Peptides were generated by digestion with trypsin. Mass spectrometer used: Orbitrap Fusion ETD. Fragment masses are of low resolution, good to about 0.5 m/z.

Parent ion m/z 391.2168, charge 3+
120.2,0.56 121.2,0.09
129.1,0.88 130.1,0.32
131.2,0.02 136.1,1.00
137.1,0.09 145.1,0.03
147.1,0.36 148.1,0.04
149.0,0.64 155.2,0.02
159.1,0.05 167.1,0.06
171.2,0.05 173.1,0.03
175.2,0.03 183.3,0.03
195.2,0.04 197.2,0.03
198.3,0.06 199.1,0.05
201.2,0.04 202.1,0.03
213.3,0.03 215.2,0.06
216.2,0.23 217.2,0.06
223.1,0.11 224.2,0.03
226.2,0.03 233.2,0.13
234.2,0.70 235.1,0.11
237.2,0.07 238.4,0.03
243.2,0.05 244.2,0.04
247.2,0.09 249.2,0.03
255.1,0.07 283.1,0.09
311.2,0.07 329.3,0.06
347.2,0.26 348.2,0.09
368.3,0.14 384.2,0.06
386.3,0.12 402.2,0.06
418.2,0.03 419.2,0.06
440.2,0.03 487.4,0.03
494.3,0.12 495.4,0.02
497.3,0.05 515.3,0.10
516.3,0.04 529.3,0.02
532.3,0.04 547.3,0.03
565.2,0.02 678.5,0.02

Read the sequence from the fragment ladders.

The precursor ion (m/z 391.2168, charge 3+) has a neutral mass of 1170.629 Da.

y-ion series, C-terminus onward, starting at 19.018 (water plus a proton):
y1 147.1: +128.1 = K/Q
y2 234.2: +87.1 = S
y3 347.2: +113.0 = L/I
y4 494.3: +147.1 = F
Delta (MH+ - last y): 677.3 = a gap, not read here

Start at 1.007 (a proton) and follow the b series from the N-terminus:
b2 145.1: +144.1 = a gap that could be G + S
b4 386.3: +241.2 = a gap that could be K/Q + L/I
b5 515.3: +129.0 = E
b6 678.5: +163.2 = Y

Reading, N- to C-terminus: [gap 144.1][gap 241.2]EYFLS(K/Q) (unresolved stretches are given as masses). Any L could be I.

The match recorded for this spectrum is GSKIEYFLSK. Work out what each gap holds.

144.1 = GS (calculated 144.053)
241.2 = KI (calculated 241.179)
Peptide mass: 1170.628 Da (calculated).

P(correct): 99%
Peak identities:
  136.1 Y immonium
  129.1 y1-H2O
  234.2 y2
  120.2 F immonium
  147.1 y1
  347.2 y3
  216.2 y2-H2O
  368.3 b4-H2O
  494.3 y4
  386.3 b4
  515.3 b5
  255.1 b3-H2O
  516.3 b5 M+1
  145.1 b2
  678.5 b6
  495.4 y4 M+1